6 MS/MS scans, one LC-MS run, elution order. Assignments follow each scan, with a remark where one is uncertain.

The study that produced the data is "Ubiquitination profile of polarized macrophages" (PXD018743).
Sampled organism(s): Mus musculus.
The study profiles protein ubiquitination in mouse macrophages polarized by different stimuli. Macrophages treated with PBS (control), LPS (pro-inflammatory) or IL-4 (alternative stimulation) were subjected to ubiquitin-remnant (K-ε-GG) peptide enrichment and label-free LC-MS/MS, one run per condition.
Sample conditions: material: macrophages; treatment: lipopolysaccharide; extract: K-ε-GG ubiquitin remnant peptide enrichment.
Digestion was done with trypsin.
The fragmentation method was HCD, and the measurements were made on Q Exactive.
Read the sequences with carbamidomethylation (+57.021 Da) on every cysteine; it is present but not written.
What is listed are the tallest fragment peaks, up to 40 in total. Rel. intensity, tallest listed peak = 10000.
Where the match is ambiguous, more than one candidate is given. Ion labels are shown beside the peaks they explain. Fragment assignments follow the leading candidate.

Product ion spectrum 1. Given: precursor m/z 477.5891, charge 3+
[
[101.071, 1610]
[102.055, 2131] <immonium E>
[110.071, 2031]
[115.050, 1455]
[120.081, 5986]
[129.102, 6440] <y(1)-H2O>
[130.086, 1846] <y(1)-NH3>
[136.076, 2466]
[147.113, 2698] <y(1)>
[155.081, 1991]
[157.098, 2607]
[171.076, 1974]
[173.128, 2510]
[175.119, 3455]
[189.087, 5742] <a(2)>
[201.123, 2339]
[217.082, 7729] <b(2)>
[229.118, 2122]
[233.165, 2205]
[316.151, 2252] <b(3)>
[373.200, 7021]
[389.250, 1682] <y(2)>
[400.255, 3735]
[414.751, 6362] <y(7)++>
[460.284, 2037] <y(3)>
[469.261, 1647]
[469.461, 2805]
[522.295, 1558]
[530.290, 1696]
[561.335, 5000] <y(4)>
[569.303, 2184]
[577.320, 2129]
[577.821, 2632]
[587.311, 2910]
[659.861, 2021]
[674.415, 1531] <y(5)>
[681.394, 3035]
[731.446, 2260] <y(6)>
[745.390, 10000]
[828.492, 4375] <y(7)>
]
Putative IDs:
1. SEVESAPGLTAK(gg)K (confidence 0.99)
Mods: a diglycine remnant of ubiquitin on K12; From protein: Protein Hook homolog 2 (Hook2, Q7TMK6); Position in protein: 225-237

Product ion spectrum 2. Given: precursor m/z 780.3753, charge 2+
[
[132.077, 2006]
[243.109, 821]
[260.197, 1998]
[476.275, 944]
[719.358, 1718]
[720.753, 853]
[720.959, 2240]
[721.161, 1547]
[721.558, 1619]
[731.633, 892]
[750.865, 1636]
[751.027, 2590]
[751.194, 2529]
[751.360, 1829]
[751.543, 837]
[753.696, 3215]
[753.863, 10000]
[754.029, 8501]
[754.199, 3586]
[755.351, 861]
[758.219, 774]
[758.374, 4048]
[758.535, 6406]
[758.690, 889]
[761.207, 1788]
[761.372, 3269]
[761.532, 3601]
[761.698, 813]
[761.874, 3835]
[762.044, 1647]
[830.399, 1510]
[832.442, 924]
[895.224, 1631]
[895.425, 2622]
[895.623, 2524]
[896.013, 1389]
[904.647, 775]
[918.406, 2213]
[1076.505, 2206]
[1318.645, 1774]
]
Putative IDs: unknown

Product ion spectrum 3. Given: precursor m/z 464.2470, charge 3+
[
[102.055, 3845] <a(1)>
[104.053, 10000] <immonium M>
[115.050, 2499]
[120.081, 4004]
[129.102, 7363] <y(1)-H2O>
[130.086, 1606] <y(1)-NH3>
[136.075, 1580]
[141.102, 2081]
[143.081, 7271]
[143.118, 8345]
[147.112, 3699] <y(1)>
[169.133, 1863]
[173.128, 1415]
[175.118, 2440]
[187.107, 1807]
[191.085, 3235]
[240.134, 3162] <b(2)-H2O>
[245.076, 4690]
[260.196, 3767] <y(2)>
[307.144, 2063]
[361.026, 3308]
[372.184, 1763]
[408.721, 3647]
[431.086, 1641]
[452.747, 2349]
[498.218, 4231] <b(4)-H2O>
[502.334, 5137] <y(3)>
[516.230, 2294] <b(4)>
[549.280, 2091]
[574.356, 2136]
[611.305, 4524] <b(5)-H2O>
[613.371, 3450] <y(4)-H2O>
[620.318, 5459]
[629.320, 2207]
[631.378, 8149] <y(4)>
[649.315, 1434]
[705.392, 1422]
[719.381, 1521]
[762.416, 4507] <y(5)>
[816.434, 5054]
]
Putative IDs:
1. EKEELMEK(gg)LK (confidence 0.99)
Mods: a diglycine remnant of ubiquitin on K8; From protein: Moesin (Msn, P26041); Position in protein: 343-352

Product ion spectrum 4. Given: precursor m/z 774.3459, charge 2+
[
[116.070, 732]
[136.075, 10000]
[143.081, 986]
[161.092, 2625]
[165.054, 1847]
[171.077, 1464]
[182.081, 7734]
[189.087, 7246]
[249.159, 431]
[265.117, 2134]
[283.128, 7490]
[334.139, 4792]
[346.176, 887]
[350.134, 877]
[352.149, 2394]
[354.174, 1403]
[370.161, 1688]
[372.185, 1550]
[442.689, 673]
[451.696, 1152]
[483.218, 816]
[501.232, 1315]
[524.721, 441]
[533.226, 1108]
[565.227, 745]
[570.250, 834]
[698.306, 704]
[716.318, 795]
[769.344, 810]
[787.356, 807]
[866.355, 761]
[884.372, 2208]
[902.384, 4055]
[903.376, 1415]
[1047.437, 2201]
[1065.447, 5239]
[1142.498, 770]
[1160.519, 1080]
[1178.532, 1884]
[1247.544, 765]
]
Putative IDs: no reliable match

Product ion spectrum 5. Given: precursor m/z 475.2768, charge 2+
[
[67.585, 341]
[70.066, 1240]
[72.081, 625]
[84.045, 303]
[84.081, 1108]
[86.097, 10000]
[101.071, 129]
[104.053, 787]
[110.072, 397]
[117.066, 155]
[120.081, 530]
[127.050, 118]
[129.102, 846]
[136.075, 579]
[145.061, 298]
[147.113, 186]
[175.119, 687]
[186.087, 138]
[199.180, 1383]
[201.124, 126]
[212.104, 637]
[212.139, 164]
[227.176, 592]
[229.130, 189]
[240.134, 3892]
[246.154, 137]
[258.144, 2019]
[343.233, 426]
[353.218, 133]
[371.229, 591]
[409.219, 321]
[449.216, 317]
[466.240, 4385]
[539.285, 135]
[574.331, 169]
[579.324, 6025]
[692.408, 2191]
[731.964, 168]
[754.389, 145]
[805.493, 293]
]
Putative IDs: no reliable match

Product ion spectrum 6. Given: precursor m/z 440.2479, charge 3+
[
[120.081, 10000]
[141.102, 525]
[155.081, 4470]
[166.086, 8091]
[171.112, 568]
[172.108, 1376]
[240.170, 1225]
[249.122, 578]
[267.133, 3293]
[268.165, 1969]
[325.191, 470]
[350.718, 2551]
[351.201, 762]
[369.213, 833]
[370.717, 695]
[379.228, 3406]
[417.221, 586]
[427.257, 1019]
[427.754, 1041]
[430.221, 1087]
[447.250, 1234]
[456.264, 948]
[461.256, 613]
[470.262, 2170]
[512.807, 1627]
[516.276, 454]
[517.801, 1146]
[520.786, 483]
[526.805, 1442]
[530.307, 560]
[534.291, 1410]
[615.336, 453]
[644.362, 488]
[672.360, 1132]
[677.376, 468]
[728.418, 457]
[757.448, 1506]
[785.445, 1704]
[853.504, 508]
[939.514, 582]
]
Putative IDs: none found